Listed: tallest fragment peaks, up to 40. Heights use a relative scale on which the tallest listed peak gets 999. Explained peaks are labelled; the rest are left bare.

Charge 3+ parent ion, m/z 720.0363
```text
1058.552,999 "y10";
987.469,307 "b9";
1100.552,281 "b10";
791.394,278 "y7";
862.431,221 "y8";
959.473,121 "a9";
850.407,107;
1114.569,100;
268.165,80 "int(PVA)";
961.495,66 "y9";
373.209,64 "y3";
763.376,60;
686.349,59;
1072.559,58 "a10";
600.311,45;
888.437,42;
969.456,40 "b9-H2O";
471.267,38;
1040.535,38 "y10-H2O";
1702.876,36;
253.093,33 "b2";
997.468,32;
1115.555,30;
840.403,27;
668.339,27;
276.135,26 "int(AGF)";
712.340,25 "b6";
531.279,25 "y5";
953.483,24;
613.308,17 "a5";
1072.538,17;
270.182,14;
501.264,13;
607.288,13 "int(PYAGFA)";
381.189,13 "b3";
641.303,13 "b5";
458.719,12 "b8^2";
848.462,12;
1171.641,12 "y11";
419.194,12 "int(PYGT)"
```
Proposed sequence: HDKPYAGFAIPVAPYGTPEK (firm, 99%)
PTMs: none | Intensity explained: 80% | Bonds covered: 12 of 19 | Protein match: HpcH/HpaI aldolase/citrate lyase domain-containing protein (BJF96_g15, A0A2J8CHM9) | Residues: 238-257 | Species: Verticillium dahliae | Precursor neutral mass: 2157.087 Da | Order taken from the database: H1-D2, P4-Y5, G7-F8, P14-Y15, G16-T17, P18-K20

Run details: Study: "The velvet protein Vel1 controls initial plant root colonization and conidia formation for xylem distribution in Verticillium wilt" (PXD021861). This sample is of Verticillium dahliae JR2 origin. Recorded for this sample: strain: JR2; material: mycelium; medium: potato dextrose medium; time: 72 h growth; extract: GFP-Trap affinity pull-down. Proteins were cut into peptides with trypsin. Acquired on Q Exactive HF. Note that fragments of known charge are reported as if singly charged.